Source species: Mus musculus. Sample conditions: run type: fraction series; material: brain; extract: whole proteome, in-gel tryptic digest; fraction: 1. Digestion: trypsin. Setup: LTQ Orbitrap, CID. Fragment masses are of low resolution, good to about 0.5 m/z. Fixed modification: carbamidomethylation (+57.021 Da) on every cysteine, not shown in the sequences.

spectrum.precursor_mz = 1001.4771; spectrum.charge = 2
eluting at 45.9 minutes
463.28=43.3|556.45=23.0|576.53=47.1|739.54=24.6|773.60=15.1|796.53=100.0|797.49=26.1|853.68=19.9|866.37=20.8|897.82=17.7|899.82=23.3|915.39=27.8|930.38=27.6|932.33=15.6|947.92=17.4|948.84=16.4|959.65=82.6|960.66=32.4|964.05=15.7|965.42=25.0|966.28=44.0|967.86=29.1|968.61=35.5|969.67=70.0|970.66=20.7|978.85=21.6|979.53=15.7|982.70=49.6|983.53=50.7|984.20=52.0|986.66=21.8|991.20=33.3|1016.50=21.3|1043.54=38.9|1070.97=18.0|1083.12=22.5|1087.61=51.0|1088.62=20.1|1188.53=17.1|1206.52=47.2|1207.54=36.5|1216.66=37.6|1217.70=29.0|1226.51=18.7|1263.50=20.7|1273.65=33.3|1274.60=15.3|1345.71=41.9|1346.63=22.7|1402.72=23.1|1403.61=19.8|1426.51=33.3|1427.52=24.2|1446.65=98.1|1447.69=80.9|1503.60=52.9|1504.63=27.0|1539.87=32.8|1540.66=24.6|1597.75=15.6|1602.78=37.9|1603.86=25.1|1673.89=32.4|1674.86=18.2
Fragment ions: nothing assigned
Proposed peptides: unidentified
Neutral mass: 2000.940 Da